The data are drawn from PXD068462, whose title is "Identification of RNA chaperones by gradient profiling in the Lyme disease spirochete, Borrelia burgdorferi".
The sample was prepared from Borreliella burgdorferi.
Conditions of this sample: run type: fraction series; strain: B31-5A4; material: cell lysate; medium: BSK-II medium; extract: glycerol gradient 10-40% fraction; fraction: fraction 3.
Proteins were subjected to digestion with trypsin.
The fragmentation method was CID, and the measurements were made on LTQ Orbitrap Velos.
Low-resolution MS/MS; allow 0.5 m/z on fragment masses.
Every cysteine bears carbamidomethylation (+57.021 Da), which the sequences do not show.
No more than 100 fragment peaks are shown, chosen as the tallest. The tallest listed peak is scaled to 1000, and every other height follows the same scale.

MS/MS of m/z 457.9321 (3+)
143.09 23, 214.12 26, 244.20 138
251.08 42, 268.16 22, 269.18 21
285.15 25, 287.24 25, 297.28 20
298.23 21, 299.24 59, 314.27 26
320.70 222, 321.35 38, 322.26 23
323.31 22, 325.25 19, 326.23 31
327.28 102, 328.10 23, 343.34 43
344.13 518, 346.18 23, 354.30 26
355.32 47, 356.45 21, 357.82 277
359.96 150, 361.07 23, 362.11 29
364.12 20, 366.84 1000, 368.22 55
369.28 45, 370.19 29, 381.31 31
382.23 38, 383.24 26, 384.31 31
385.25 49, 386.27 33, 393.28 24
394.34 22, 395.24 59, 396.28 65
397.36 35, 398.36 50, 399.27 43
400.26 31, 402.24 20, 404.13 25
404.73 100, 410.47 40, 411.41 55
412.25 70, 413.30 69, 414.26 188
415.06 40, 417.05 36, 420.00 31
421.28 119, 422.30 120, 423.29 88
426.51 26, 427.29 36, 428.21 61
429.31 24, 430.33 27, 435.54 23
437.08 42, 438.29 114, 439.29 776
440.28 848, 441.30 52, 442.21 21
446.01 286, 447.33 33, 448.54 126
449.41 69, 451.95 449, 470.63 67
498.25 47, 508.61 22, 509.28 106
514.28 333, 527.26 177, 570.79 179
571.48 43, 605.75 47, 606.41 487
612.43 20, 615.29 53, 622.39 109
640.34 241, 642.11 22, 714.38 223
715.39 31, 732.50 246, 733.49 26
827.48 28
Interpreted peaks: 346.18 = y4, 447.33 = y5, 732.50 = y8, 366.84 = y8(2+), 143.09 = b2, 214.12 = b3, 327.28 = b4, 414.26 = b5, 527.26 = b6, 640.34 = b7, 320.70 = b7(2+), 514.28 = b11(2+), 714.38 = y8-H2O, 357.82 = y8-H2O(2+), 606.41 = y13-H2O(2+), 509.28 = b6-H2O, 622.39 = b7-H2O, 451.95 = precursor-H2O(3+), 415.06 = b5 iso1, 715.39 = y8-H2O iso1, 733.49 = y8 iso1
Ranked matches: {"AAALSIIPTSTGAAK": "99%"}
Mods: none
Monoisotopic mass: 1370.7769 Da
Precursor mass error: -1.8 ppm
Share of listed intensity explained: 42%
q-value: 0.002
Protein: Glyceraldehyde-3-phosphate dehydrogenase (gap, P46795)
Protein positions: 201-215
Order taken from the database: P8-S10, G12-K15